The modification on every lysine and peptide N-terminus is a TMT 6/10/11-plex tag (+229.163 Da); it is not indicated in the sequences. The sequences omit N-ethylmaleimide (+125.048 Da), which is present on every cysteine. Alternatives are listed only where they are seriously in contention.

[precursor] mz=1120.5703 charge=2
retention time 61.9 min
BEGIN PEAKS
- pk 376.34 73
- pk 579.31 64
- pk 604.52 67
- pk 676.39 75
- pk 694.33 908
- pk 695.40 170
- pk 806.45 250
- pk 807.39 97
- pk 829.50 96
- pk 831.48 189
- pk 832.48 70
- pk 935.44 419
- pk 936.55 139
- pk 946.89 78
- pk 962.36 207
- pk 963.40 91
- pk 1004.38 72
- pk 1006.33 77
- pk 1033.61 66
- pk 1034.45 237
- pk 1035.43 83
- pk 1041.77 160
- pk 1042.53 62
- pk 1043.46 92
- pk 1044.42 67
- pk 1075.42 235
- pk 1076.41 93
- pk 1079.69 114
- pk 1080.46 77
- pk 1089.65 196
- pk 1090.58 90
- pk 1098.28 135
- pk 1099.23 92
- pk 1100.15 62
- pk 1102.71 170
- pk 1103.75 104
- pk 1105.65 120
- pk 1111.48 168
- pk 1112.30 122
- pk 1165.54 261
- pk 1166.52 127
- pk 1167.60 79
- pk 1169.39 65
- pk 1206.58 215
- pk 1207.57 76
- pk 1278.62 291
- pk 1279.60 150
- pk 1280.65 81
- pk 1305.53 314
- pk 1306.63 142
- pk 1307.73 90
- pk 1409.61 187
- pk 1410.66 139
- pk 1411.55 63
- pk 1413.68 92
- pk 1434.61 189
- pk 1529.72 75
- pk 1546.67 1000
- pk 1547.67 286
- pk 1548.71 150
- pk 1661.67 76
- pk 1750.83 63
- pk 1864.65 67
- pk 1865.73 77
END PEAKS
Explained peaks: 376.34 y1+, 806.45 y4+, 935.44 y5+, 1034.45 y6+, 1165.54 y7+, 1278.62 y8+, 1409.61 y9+, 1546.67 y10+, 1661.67 y11+, 579.31 b3+, 694.33 b4+, 962.36 b6+, 1075.42 b7+, 1206.58 b8+, 1305.53 b9+, 1434.61 b10+, 1750.83 b12+, 1864.65 b13+, 1529.72 y10-NH3+, 676.39 b4-H2O+, 831.48 b5+ or y11++, 1111.48 precursor-H2O++, 695.40 b4+ iso1, 807.39 y4+ iso1, 936.55 y5+ iso1, 963.40 b6+ iso1, 1035.43 y6+ iso1, 1076.41 b7+ iso1, 1166.52 y7+ iso1, 1207.57 b8+ iso1, 1279.60 y8+ iso1, 1306.63 b9+ iso1, 1410.66 y9+ iso1, 1547.67 y10+ iso1, 1865.73 b13+ iso1
Assignment: TFTDHMLMVEW(+15.99)NNK
Confidence in the match: 99%
Share of listed intensity explained: 72%
Precursor neutral mass: 2239.126 Da

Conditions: Material from Mus musculus was analysed. Proteins were cut into peptides with trypsin. Setup: LTQ Orbitrap Velos, CID. Expect fragment mass errors of up to 0.5 m/z.